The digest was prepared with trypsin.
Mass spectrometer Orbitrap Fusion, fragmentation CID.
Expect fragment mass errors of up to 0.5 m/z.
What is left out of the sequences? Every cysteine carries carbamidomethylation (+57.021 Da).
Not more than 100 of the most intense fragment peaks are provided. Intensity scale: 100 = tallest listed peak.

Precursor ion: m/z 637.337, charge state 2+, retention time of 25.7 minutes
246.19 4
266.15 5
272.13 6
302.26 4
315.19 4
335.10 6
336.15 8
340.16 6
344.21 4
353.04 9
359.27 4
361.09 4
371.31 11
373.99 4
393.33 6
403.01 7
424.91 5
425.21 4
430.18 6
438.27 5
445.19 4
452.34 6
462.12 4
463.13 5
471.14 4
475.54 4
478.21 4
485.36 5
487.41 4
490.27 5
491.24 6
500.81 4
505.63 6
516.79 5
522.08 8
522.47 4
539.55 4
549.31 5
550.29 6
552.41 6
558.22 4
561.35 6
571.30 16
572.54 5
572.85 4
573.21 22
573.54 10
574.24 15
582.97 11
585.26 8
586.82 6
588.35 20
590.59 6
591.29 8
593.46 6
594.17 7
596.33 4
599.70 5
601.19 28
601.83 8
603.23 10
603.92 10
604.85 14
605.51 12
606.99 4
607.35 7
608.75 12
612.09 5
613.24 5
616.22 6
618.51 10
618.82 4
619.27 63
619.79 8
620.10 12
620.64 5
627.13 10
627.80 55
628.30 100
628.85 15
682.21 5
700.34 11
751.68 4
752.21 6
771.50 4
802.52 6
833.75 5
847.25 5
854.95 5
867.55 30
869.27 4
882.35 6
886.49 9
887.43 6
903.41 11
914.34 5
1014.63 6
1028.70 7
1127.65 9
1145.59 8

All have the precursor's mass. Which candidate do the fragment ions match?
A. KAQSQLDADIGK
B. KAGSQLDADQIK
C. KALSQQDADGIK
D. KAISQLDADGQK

Selected: B, KAGSQLDADQIK. Totals of matched b and y ions: 6 for A, 11 for B, 7 for C and 4 for D.

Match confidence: confident
Fragment annotation:
parent-H2O^2+ 628.30
y11^2+ 573.21
b7 700.34
y3-NH3 371.31
b11 1127.65
b9 886.49
y11 1145.59
b6 585.26
y7 802.52
b10 1014.63
b9 iso1 887.43
b8 771.50
b4 344.21